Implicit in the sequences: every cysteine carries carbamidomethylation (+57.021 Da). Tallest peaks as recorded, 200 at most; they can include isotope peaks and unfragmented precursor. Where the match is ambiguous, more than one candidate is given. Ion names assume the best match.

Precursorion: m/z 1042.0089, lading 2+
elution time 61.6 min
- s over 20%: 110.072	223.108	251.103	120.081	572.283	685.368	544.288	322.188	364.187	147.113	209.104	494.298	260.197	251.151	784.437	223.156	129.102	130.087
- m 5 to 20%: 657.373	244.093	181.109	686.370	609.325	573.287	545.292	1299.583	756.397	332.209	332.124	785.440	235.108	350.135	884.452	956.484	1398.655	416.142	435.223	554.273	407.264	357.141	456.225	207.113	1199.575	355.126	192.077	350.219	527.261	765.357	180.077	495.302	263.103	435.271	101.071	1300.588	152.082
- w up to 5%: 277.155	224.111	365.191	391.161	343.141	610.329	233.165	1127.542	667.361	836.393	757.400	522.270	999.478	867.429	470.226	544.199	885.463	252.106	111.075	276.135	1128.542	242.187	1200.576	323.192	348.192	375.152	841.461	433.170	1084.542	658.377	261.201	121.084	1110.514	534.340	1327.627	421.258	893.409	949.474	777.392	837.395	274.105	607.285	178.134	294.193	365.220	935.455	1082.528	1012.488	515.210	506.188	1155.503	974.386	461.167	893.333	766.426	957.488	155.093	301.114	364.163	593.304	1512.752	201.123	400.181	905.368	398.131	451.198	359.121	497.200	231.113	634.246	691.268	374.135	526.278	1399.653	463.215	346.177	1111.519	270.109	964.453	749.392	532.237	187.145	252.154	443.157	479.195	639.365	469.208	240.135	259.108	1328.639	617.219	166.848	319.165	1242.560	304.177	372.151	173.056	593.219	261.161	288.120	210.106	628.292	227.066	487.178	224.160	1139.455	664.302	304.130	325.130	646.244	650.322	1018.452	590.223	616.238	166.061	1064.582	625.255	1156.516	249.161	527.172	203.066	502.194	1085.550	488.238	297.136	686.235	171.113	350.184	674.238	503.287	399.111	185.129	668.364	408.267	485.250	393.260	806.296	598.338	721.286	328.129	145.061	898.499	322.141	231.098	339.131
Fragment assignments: y1 147.113, y2 260.197, y3 407.264, y4 494.298, y5 609.325, y6 756.397, y7 884.452, y8 999.478, y9 1127.542, y10 1242.560, y11 1299.583, y12 1398.655, b2 251.103, b3 364.187, b4 435.223, b5 572.283, b6 685.368, b7 784.437, b8 841.461, b9 956.484, b10 1084.542, b11 1199.575, b12 1327.627, y1-18 129.102, y1-17 130.087, y2-18 242.187, y7-17 867.429, y9-17 1110.514, b3-18 346.177, b5-18 554.273, b6-18 667.361, b7-18 766.426, a2 223.108, a5 544.288, a6 657.373, internal GD-28 145.061, internal GD 173.056, internal AH-28 181.109, internal LA 185.129, internal DS 203.066, internal SF-28 207.113, internal AH 209.104, internal HL-28 223.156, internal FL-28 233.165, internal SF 235.108, internal DQ 244.093, internal YL-28 249.161, internal HL 251.151, internal FL 261.161, internal FD 263.103, internal QF 276.135, internal YL 277.155, internal GDQ 301.114, internal LAH 322.188, internal FDS-18 332.124, internal YLA 348.192, internal FDS 350.135, internal HLV 350.219, internal DQD 359.121, internal QDQ 372.151, internal DQF 391.161, internal VGDQ 400.181, internal GDQD 416.142, internal AHLV 421.258, internal LAHL 435.271, internal YLAH 485.250, internal DQDQ 487.178, internal FDSF 497.200, internal DQFD 506.188, imm. Q 101.071, imm. H 110.072, imm. F 120.081, imm. H 13C 111.075, imm. F 13C 121.084, internal AH 13C 210.106, a2 13C 224.111, internal HL-28 13C 224.160, b2 13C 252.106, internal HL 13C 252.154, y2 13C 261.201, internal LAH 13C 323.192, b3 13C 365.191, y3 13C 408.267, y4 13C 495.302, a5 13C 545.292, b5 13C 573.287, y5 13C 610.329, a6 13C 658.377, b6-18 13C 668.364, b6 13C 686.370, y6 13C 757.400, b7 13C 785.440, y7 13C 885.463, b9 13C 957.488, b10 13C 1085.550, y9-17 13C 1111.519, y9 13C 1128.542, b11 13C 1200.576, y11 13C 1300.588, b12 13C 1328.639, y12 13C 1399.653
ID: SYLAHLVGDQDQFDSFLK
Match confidence: firm
PTMs: none
Elemental formula: C95H139N23O30
Calculated mass: 2082.0058 Da
Order not shown by the fragments: S1-Y2

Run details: The sample was taken from Homo sapiens. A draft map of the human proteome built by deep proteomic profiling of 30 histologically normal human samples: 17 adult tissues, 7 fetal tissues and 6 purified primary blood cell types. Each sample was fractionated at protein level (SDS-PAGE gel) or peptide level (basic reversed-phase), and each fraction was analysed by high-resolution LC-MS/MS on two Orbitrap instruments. The sample: clinical group: histologically normal; time: adult; material: monocytes; extract: basic reversed-phase peptide fractionation; method: basic reversed-phase fractionation, LTQ Orbitrap Velos; fraction: 17. The peptide ions were fragmented by HCD.